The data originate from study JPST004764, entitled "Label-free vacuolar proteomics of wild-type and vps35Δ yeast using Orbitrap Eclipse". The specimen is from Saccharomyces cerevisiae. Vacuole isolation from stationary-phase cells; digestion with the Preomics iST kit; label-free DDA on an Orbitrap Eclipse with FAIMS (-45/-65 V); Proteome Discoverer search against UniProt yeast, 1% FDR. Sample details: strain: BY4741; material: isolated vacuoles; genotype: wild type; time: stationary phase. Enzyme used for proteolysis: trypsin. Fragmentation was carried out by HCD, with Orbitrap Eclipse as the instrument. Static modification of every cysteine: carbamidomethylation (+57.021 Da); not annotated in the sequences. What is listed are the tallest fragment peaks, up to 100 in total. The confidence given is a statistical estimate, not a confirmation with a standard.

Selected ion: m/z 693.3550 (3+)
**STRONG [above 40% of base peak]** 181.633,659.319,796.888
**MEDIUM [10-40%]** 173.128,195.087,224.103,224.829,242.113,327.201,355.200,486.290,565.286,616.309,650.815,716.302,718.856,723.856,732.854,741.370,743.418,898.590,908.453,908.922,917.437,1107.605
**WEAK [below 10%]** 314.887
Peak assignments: 486.29 = y5; 195.09 = b2; 565.29 = b10++; 659.32 = b12++; 732.85 = b13++; 796.89 = b14++; 917.44 = b17++; 743.42 = y7-H2O; 723.86 = b13-H2O++; 908.92 = b17-NH3++; 224.10 = int(PSG-H2O); 242.11 = int(PSG)
Suggested sequence: HGILEDVIHDTSFQPSGIL
Confidence in the match: fairly high, 90%
Precursor mass error: -2.3 ppm; Backbone bonds with an ion: 6 of 18; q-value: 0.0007; Taxon: Saccharomyces cerevisiae; Observed mass: 2077.043 Da; Peptide ends: one end was not made by the enzyme; Residues whose order the peaks leave open: H1-G2, I3-D10, T11-S12, P15-G17